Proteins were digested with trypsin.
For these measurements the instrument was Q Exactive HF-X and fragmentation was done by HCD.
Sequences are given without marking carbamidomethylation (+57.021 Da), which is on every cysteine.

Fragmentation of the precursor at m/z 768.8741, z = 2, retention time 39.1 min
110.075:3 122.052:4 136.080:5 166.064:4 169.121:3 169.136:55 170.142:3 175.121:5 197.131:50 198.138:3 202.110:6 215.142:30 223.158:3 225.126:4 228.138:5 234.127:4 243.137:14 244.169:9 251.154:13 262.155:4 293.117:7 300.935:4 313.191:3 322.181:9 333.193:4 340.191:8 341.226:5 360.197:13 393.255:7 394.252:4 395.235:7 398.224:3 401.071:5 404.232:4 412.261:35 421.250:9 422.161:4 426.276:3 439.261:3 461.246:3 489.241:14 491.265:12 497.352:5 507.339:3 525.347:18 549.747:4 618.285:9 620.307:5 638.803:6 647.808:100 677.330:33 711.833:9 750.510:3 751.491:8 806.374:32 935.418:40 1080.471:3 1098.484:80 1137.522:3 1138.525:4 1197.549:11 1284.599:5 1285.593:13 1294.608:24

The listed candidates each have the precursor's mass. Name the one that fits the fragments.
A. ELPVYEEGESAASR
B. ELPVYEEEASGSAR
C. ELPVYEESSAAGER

Candidate A. b and y ions matched: 17 for A, 13 for B and 12 for C.

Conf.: firm
Labelled peaks:
immonium Y	136.080
internal PV-CO	169.136
y1	175.121
internal PV	197.131
a2	215.142
b2-H2O	225.126
b2	243.137
y2	262.155
internal YE	293.117
b3-H2O	322.181
y3	333.193
b3	340.191
internal PVY	360.197
y4	404.232
b4-H2O	421.250
internal YEE	422.161
b4	439.261
internal PVYE	489.241
y5	491.265
y10^2	549.747
internal PVYEE	618.285
y6	620.307
y12-H2O^2	638.803
y12^2	647.808
y7	677.330
y8	806.374
y9	935.418
y10-H2O	1080.471
y10	1098.484
y11	1197.549
y12	1294.608